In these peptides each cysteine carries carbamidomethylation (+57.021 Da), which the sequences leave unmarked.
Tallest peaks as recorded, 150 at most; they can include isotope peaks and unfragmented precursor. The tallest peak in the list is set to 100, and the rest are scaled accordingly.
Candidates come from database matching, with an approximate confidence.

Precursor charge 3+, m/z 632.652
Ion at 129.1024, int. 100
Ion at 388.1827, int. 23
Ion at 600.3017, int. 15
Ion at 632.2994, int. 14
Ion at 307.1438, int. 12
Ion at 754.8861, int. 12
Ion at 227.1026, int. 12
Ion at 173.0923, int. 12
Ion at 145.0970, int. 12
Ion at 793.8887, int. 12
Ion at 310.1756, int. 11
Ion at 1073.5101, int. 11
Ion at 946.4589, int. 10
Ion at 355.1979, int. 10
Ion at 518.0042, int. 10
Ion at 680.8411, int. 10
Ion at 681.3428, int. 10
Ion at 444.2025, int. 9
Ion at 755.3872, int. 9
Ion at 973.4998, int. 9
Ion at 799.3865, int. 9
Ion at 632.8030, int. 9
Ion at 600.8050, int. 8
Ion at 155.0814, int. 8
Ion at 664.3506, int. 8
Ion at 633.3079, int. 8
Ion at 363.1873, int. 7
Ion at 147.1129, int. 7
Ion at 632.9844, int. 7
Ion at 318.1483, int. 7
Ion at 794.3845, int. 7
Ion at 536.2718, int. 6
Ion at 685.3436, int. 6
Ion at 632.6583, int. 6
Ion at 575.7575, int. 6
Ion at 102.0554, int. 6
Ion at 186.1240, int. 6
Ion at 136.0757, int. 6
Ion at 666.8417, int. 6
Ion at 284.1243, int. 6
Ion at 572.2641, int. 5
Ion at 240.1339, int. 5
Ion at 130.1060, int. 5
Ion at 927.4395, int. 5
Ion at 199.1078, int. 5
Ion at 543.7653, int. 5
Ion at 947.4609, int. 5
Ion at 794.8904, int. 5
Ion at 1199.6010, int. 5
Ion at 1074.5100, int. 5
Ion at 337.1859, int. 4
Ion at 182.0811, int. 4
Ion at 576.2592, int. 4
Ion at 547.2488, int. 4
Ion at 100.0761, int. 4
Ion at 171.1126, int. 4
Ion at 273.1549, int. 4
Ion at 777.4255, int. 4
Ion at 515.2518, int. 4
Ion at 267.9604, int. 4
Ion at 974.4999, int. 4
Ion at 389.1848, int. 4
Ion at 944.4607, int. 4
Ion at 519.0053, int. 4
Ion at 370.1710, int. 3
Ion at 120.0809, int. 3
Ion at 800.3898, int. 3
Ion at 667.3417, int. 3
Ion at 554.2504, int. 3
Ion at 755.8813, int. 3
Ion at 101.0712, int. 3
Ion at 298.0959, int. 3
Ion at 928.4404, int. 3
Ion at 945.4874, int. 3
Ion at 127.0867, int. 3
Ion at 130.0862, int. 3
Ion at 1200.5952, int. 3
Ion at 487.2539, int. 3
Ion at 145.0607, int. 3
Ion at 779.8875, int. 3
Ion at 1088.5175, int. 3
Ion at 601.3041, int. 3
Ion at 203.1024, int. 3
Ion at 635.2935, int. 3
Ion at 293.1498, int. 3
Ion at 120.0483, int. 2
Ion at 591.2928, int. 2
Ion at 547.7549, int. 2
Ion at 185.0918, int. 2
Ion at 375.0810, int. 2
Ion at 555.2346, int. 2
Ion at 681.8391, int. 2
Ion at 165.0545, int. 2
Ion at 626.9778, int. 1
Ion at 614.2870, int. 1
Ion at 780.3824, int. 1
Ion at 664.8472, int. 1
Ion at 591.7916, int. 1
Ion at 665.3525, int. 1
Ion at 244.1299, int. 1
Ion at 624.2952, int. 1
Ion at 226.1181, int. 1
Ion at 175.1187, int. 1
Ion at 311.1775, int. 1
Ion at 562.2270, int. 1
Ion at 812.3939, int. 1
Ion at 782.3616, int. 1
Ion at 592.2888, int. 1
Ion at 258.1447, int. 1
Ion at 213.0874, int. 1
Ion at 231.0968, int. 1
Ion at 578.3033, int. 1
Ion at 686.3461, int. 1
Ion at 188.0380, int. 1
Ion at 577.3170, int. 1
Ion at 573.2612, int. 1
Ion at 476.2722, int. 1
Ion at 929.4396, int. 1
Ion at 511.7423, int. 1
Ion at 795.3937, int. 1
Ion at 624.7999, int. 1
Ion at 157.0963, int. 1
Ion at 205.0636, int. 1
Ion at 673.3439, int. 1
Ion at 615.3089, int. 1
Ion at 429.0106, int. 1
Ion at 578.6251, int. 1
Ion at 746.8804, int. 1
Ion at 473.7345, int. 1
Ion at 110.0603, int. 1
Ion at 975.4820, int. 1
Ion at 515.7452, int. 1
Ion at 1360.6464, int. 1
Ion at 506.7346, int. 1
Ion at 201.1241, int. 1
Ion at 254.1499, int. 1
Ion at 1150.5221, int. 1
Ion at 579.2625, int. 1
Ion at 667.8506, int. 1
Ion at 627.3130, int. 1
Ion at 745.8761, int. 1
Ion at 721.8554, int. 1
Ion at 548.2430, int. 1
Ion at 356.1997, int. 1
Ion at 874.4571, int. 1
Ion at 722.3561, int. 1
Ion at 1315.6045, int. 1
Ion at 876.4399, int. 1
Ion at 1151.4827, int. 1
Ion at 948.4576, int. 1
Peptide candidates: {"SGKDPN[-17.0265]HFRPAGLPEKY": "70%"}
Fragment ions:
182.08 y1
310.18 y2
536.27 y4
754.89 y13++
812.39 y14++
876.44 y15++
145.06 b2
273.15 b3
388.18 b4
511.74 b9++
624.30 b12++
680.84 b13++
793.89 b15++
293.15 y2-NH3
745.88 y13-H2O++
370.17 b4-H2O
626.98 prec-NH3+++
226.12 internal PAG
337.19 internal PEK-H2O
355.20 internal PEK
102.06 E immonium
120.08 F immonium
136.08 Y immonium
311.18 y2 M+1
356.20 internal PEK M+1
389.18 b4 M+1
624.80 b12++ M+1
627.31 prec-NH3+++ M+1
681.34 b13++ M+1
681.84 b13++ M+2
755.39 y13++ M+1
794.38 b15++ M+1
794.89 b15++ M+2
795.39 b15++ M+3

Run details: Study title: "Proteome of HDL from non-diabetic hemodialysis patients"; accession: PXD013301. Organism(s): Homo sapiens. The sample: material: HDL from plasma; clinical group: hemodialysis, non-diabetic. Peptides were produced with trypsin as the protease. The mass spectrometer used for acquisition was Q Exactive.